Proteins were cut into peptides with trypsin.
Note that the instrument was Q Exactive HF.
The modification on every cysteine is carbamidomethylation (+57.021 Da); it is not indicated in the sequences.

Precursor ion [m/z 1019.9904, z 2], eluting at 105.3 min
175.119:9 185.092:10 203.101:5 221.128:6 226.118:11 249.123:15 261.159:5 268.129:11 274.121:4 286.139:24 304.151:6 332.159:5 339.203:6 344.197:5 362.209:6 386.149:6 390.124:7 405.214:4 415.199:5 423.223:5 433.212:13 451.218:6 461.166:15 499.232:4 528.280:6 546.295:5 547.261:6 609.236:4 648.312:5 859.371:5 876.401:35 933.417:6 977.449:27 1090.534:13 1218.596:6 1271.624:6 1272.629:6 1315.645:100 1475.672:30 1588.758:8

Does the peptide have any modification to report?
No, none.

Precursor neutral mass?
In daltons, 2037.966, from (m/z − 1.00728) × 2.

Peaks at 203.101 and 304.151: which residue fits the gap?
Gap 101.050: threonine (T), residue mass 101.048.

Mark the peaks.
175.119 is y1 | 547.261 is y4 | 648.312 is y5 | 876.401 is y7 | 977.449 is y8 | 1090.534 is y9 | 1218.596 is y10 | 1315.645 is y11 | 1475.672 is y12 | 1588.758 is y13 | 203.101 is b2 | 304.151 is b3 | 451.218 is b4 | 859.371 is y7-NH3 | 185.092 is b2-H2O | 286.139 is b3-H2O | 433.212 is b4-H2O | 546.295 is b5-H2O | 423.223 is a4 | 221.128 is int TF-CO | 226.118 is int PQ | 249.123 is int TF | 261.159 is int FL | 274.121 is int LC | 339.203 is int PQI | 344.197 is int TFL-H2O | 362.209 is int TFL | 386.149 is int CPQ | 499.232 is int LCPQ

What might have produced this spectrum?
- TTTFLCPQITPMTGWER [0.99]

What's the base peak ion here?
The peak at m/z 1315.645 is y11: the last 11 residues (PQITPMTGWER), charge 1+.

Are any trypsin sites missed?
It has none.